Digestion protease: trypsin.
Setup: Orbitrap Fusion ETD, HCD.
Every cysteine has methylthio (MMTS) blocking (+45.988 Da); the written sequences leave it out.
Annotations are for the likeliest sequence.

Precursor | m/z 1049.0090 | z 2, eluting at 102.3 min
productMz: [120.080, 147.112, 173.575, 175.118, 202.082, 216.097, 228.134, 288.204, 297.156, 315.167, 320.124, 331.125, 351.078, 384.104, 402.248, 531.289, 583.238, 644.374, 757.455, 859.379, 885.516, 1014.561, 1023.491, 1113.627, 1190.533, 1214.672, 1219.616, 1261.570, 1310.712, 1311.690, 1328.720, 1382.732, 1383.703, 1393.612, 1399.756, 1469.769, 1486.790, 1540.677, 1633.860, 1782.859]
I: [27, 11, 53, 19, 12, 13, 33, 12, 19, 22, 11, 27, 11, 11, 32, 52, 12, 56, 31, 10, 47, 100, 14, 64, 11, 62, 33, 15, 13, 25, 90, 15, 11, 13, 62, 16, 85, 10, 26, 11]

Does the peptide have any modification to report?
None to report.

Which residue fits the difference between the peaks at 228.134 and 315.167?
Between the peaks lies a gap of 87.033, matching serine (S), for which the residue mass is 87.032.

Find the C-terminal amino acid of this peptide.
Arginine (R)

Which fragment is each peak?
1014.561 y8; 1328.720 y11; 1486.790 y13; 1113.627 y9; 1214.672 y10; 1399.756 y12; 644.374 y5; 531.289 y4; 885.516 y7; 228.134 b2; 402.248 y3; 757.455 y6; 120.080 Imm-F; 1633.860 y14; 1311.690 y11-NH3; 315.167 b3; 297.156 b3-H2O; 175.118 y1; 1469.769 y13-NH3; 1382.732 y12-NH3; 1310.712 y11-H2O; 216.097 int NT; 202.082 int NS; 288.204 y2; 1782.859 y15; 351.078 int NSC; 384.104 int SCF

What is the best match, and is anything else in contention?
INSCFSANTVEQIIENLR
Confidence: 99%

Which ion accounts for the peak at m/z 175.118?
The ion y1 accounts for m/z 175.118: the last residue (R), charge 1+.

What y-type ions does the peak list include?
y1, y2, y3, y4, y5, y6, y7, y8, y9, y10, y11, y12, y13, y14 and y15.